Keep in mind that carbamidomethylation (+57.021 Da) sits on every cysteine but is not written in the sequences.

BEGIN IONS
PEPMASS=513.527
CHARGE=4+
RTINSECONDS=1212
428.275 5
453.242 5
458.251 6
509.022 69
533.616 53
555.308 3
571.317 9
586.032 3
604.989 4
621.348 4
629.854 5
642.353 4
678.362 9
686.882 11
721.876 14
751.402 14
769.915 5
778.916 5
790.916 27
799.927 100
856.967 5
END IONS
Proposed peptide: HTTLPENYVRPISDRPR
ID confidence: 90%
Modifications: none
Formula: C89H143N29O27
Share of listed intensity explained: 89%
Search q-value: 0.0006
Order not fixed by the main ion series: H1-T2, Y8-D14, R15-R17
Labelled peaks: {"y13++": 799.927, "precursor-H2O++++": 509.022, "y13+++": 533.616, "y13-H2O++": 790.916, "y12++": 751.402, "y11++": 686.882, "y11-NH3++": 678.362, "y14+++": 571.317, "y11+++": 458.251, "y3+": 428.275, "b4+": 453.242, "y10++": 629.854, "y15+++": 604.989, "y10-NH3++": 621.348}

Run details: The sample was taken from Arabidopsis thaliana. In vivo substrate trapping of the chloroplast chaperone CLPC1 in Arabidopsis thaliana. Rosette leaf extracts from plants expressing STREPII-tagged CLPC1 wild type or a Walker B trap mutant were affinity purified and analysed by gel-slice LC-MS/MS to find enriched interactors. Experimental condition: material: rosette leaf, StrepTactin affinity eluate. Enzymatic digestion was performed using trypsin. Instrument of acquisition: Q Exactive.